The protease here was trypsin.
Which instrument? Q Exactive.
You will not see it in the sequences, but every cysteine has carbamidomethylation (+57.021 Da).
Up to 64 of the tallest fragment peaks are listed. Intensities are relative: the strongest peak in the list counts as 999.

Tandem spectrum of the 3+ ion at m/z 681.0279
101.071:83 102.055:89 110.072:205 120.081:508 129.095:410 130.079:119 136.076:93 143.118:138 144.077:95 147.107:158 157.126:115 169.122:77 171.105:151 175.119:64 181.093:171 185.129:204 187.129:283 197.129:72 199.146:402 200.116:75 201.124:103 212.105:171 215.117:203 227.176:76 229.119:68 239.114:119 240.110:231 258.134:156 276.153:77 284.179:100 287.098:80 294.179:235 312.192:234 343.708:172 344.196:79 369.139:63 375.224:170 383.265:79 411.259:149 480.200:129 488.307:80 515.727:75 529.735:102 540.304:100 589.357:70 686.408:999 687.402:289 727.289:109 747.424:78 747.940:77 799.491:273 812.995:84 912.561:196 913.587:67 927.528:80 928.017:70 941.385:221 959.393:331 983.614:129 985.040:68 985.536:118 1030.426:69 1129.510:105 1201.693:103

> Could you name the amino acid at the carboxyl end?
Lysine, K.

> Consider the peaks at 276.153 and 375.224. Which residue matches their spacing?
Here the gap is 99.071, a match for valine (V) with its residue mass of 99.068.

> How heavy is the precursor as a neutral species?
Computed: 2040.062 Da. Method: (m/z − 1.00728) × 3.

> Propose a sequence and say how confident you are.
EQEKDDVDVALLPTIVEK
Conf.: 0.99

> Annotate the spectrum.
* 101.071 = immonium Q
* 102.055 = a1
* 276.153 = y2
* 294.179 = internal LPT-H2O
* 312.192 = internal LPT
* 343.708 = y6²⁺
* 369.139 = b3-H2O
* 375.224 = y3
* 411.259 = internal PTIV
* 480.200 = b8²⁺
* 488.307 = y4
* 529.735 = b9²⁺
* 540.304 = internal PTIVE
* 589.357 = y5
* 686.408 = y6
* 727.289 = b6-H2O
* 799.491 = y7
* 941.385 = b8-H2O
* 959.393 = b8
* 983.614 = y9
* 1129.510 = b10